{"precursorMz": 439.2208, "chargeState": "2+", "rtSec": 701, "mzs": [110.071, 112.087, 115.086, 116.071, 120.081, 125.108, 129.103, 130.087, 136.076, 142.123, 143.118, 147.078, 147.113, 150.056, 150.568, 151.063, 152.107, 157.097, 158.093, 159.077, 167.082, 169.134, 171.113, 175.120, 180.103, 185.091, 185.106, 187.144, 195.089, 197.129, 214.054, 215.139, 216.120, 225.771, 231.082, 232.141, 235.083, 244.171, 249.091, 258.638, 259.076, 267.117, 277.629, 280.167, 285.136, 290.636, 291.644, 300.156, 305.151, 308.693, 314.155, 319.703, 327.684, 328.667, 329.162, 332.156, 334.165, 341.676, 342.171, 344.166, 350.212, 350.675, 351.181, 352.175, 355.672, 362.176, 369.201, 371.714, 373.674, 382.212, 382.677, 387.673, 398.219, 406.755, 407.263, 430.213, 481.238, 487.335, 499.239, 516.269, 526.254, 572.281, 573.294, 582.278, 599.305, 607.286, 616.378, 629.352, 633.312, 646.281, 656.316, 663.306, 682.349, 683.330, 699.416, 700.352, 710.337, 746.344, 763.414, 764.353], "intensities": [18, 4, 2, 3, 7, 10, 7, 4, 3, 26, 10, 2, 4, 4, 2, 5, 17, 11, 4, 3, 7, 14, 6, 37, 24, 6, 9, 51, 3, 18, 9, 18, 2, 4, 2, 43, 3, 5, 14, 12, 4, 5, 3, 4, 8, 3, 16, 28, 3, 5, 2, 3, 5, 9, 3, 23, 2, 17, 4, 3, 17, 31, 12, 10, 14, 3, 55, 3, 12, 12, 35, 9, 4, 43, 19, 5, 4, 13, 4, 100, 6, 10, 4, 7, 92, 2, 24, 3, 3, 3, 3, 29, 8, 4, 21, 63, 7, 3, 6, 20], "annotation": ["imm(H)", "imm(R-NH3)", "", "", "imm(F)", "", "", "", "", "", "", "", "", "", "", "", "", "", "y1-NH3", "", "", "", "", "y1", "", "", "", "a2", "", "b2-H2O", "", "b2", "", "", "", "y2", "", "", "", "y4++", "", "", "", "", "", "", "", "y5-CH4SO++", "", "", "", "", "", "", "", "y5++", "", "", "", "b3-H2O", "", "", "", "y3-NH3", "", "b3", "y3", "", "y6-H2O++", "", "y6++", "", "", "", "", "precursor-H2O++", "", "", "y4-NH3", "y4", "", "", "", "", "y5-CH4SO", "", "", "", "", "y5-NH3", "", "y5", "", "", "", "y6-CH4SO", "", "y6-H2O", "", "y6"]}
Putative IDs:
#1 LTM[+15.9949]FHGR: 99%
Modified residues: oxidation on M3; Theoretical neutral mass: 876.4276 Da; Matched intensity: 54%; Measured neutral mass: 876.427 Da

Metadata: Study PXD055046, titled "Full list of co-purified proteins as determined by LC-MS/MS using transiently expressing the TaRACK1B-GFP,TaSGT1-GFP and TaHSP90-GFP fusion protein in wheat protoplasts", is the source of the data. Source species: Triticum aestivum. Experimental condition: material: protoplasts; genotype: transient expression of TaSGT1-GFP; treatment: bait TaSGT1-GFP; time: 16 h after transfection; extract: immunoprecipitation eluate. Proteins were digested with trypsin. Fragmented using HCD.